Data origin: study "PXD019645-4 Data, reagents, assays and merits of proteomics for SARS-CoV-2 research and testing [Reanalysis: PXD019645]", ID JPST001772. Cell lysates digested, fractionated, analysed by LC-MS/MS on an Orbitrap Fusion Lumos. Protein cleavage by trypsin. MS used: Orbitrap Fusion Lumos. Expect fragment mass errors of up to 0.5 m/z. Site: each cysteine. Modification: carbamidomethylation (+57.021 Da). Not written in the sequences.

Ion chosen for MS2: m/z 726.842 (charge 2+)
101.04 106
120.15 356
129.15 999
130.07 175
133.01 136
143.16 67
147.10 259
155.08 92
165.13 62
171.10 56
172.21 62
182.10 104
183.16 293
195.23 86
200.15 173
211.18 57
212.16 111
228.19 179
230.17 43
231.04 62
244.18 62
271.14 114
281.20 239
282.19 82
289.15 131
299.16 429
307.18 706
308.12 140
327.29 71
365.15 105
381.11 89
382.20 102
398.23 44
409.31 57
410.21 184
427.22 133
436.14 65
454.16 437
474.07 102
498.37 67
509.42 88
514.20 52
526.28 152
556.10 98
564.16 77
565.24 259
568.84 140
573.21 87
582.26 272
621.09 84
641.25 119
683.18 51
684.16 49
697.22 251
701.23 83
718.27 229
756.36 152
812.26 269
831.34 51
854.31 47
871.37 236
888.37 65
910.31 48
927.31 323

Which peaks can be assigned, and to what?
m/z 147.10: y1 +K
m/z 307.18: y2 +C
m/z 454.16: y3 +F
m/z 582.26: y4 +Q
m/z 697.22: y5 +D
m/z 812.26: y6 +D
m/z 927.31: y7 +D
m/z 200.15: b2 +KA
m/z 299.16: b3 +V
m/z 427.22: b4 +Q
m/z 526.28: b5 +V
m/z 641.25: b6 +D
m/z 756.36: b7 +D
m/z 871.37: b8 +D
m/z 129.15: y1-H2O
m/z 289.15: y2-H2O
m/z 564.16: y4-H2O
m/z 565.24: y4-NH3
m/z 910.31: y7-NH3
m/z 182.10: b2-H2O
m/z 183.16: b2-NH3
m/z 281.20: b3-H2O
m/z 409.31: b4-H2O
m/z 410.21: b4-NH3
m/z 854.31: b8-NH3
m/z 101.04: a1
m/z 172.21: a2
m/z 271.14: a3
m/z 498.37: a5
m/z 120.15: imm F

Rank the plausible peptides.
KAVQVDDDQFCK - high